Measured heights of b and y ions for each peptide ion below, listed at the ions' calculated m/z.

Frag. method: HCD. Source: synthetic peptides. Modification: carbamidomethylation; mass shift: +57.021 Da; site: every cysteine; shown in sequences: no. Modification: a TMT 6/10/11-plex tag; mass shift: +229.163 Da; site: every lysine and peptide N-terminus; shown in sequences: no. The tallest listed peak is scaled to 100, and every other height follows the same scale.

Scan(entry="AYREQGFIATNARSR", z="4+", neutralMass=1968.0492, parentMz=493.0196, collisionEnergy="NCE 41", peaks={1081.563: (7, "b7"), 775.417: (11, "y7"), 749.414: (7, "b4"), 704.380: (12, "y6"), 683.869: (9, "b10++"), 675.350: (16, "y12++"), 633.346: (23, "b9++"), 610.828: (9, "y11++"), 598.986: (16, "b14+++"), 597.827: (44, "b8++"), 546.799: (35, "y10++"), 541.285: (96, "b7++"), 518.288: (16, "y9++"), 489.289: (11, "y4"), 467.751: (33, "b6++"), 464.271: (28, "b2"), 444.754: (33, "y8++"), 439.240: (9, "b5++"), 388.212: (28, "y7++"), 375.211: (7, "b4++"), 352.694: (7, "y6++"), 310.690: (7, "b3++"), 302.170: (7, "y5++"), 301.207: (39, "b1"), 262.151: (25, "y2"), 245.148: (11, "y4++"), 175.119: (100, "y1")})

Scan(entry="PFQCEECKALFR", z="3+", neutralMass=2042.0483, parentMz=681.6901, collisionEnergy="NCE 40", peaks={1569.771: (5, "y10"), 1441.713: (16, "y9"), 1281.682: (11, "y8"), 1180.496: (9, "b7"), 1023.597: (11, "y6"), 1020.466: (20, "b6"), 934.976: (22, "b11++"), 891.423: (19, "b5"), 861.441: (11, "b10++"), 858.924: (10, "y11++"), 804.899: (24, "b9++"), 785.389: (10, "y10++"), 769.381: (25, "b8++"), 762.381: (17, "b4"), 721.360: (7, "y9++"), 641.345: (4, "y8++"), 602.350: (46, "b3"), 576.823: (12, "y7++"), 512.302: (12, "y6++"), 506.309: (17, "y4"), 474.291: (37, "b2"), 435.271: (10, "y3"), 432.287: (3, "y5++"), 327.223: (3, "b1"), 322.187: (14, "y2"), 175.119: (100, "y1")})

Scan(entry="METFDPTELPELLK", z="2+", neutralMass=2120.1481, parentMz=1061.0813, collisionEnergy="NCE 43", peaks={1268.766: (8, "y9"), 1180.539: (10, "b8"), 1051.497: (5, "b7"), 941.623: (6, "y6"), 853.396: (100, "b5"), 828.539: (41, "y5"), 738.369: (14, "b4"), 731.486: (3, "y4"), 602.444: (19, "y3"), 591.301: (33, "b3"), 490.253: (48, "b2"), 489.360: (24, "y2"), 376.276: (51, "y1"), 361.211: (36, "b1")})

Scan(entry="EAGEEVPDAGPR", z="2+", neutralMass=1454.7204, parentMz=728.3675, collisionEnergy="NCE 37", peaks={1184.563: (2, "b10"), 1127.542: (2, "b9"), 1097.522: (8, "y11"), 1056.505: (20, "b8"), 1026.485: (4, "y10"), 969.464: (1, "y9"), 844.425: (18, "b6"), 840.421: (4, "y8"), 745.357: (26, "b5"), 711.378: (7, "y7"), 616.314: (9, "b4"), 612.310: (6, "y6"), 487.271: (4, "b3"), 430.250: (8, "b2"), 400.230: (100, "y4"), 359.213: (18, "b1"), 329.193: (4, "y3"), 272.172: (2, "y2"), 175.119: (4, "y1")})

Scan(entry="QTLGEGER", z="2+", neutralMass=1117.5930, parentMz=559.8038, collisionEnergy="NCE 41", peaks={815.446: (19, "b6"), 761.379: (20, "y7"), 758.425: (19, "b5"), 660.331: (12, "y6"), 629.382: (34, "b4"), 572.361: (22, "b3"), 547.247: (15, "y5"), 459.276: (32, "b2"), 361.183: (46, "y3"), 358.229: (34, "b1"), 175.119: (100, "y1")})

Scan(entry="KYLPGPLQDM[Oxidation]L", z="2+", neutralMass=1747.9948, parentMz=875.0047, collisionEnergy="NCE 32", peaks={1470.872: (3, "b9"), 1355.845: (4, "b8"), 1227.786: (12, "b7"), 1017.650: (22, "b5"), 999.518: (1, "y9"), 960.628: (3, "b4"), 886.434: (23, "y8"), 863.576: (100, "b3"), 809.457: (8, "b10++"), 789.381: (2, "y7"), 750.491: (55, "b2"), 735.940: (83, "b9++"), 732.360: (8, "y6"), 678.426: (33, "b8++"), 614.397: (32, "b7++"), 587.428: (33, "b1"), 557.855: (7, "b6++"), 522.223: (4, "y4"), 509.328: (40, "b5++"), 394.164: (7, "y3"), 279.137: (11, "y2")})

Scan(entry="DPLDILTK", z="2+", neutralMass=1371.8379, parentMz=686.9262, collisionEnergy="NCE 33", peaks={1028.655: (17, "y7"), 997.577: (1, "b7"), 896.529: (3, "b6"), 818.518: (3, "y5"), 783.445: (4, "b5"), 703.492: (22, "y4"), 670.361: (27, "b4"), 590.407: (12, "y3"), 555.334: (5, "b3"), 514.831: (5, "y7++"), 477.323: (12, "y2"), 442.250: (2, "b2"), 376.276: (14, "y1"), 345.197: (100, "b1")})

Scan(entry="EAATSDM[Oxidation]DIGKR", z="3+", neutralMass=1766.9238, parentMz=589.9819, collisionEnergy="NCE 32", peaks={1066.456: (11, "b8"), 804.394: (47, "b6"), 797.413: (5, "b11++"), 705.366: (5, "y11++"), 602.335: (11, "b4"), 501.287: (5, "b3"), 482.776: (26, "y6++"), 359.213: (11, "b1"), 351.745: (100, "y4++"), 175.119: (5, "y1")})

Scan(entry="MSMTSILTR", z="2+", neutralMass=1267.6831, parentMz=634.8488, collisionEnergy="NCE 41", peaks={1094.579: (8, "b8"), 993.531: (4, "b7"), 908.487: (19, "y8"), 880.447: (22, "b6"), 821.455: (7, "y7"), 767.363: (73, "b5"), 690.414: (8, "y6"), 680.331: (30, "b4"), 589.367: (4, "y5"), 579.283: (20, "b3"), 502.335: (5, "y4"), 448.243: (20, "b2"), 389.251: (9, "y3"), 361.211: (17, "b1"), 276.167: (15, "y2"), 175.119: (100, "y1")})

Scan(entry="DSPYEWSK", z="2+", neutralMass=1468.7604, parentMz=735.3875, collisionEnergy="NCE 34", peaks={1125.578: (42, "y7"), 1094.499: (9, "b7"), 1038.546: (41, "y6"), 1007.467: (14, "b6"), 941.493: (10, "y5"), 821.388: (46, "b5"), 778.430: (20, "y4"), 692.345: (14, "b4"), 649.387: (44, "y3"), 529.282: (3, "b3"), 463.308: (40, "y2"), 432.229: (53, "b2"), 376.276: (28, "y1"), 345.197: (100, "b1")})